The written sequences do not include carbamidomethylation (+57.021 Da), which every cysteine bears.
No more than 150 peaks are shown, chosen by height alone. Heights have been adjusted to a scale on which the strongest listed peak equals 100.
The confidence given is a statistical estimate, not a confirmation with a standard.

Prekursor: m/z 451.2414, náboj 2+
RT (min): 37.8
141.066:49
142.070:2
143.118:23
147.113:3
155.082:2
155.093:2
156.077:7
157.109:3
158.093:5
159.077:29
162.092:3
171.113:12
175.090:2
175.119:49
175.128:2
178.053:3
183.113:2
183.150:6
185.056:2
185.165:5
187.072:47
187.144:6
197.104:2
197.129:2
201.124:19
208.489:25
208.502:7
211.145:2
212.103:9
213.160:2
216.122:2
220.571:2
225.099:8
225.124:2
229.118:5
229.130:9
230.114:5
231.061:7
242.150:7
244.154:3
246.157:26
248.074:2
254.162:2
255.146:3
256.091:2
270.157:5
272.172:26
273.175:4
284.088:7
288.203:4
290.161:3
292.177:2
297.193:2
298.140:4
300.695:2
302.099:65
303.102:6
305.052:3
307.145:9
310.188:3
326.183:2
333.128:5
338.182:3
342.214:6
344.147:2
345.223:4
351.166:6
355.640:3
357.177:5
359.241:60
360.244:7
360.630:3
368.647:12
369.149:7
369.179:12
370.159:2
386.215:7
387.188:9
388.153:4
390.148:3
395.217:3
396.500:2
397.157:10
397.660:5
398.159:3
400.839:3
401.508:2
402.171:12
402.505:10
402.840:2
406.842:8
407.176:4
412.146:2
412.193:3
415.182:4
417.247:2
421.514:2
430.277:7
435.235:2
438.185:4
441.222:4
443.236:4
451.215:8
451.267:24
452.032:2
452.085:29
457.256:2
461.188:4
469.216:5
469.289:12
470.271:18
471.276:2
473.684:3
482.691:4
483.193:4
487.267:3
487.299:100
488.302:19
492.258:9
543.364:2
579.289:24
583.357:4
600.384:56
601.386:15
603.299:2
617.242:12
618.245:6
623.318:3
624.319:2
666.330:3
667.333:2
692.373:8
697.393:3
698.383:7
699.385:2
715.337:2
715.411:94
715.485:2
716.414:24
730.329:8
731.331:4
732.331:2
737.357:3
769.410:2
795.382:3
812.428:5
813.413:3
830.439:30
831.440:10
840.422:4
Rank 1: ADDLQLAR
Certainty: very high
Mass error: +1.9 ppm | Explained intensity: 55% | Bond coverage: 7 of 7 | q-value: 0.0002 | Taxon: Mus musculus | Neutral mass: 900.468 Da | Residues the ladder does not order: none
Explained peaks:
- y1, 175.119
- y2, 246.157
- y3, 359.241
- y4, 487.299
- y4++, 244.154
- y5, 600.384
- y5++, 300.695
- y6, 715.411
- y7, 830.439
- b2, 187.072
- b3, 302.099
- b4, 415.182
- y1-H2O, 157.109
- y1-NH3, 158.093
- y2-NH3, 229.130
- y3-NH3, 342.214
- y4-H2O, 469.289
- y4-NH3, 470.271
- y5-NH3, 583.357
- y6-NH3, 698.383
- y7-H2O, 812.428
- y7-NH3, 813.413
- b3-H2O, 284.088
- a2, 159.077
- a4, 387.188
- int. DL-CO, 201.124
- int. DL, 229.118
- int. DD, 231.061
- int. LQ, 242.150
- int. DDL, 344.147
- int. DLQ, 357.177
- b3 M+1, 303.102
- y3 M+1, 360.244
- y4-NH3 M+1, 471.276
- y4 M+1, 488.302
- y5 M+1, 601.386
- y6-NH3 M+1, 699.385
- y6 M+1, 716.414
- y7 M+1, 831.440

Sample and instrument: Taxonomy: Mus musculus. The sample: material: cerebrospinal fluid. Proteins were cut into peptides with trypsin. Measured on Q Exactive HF (HCD).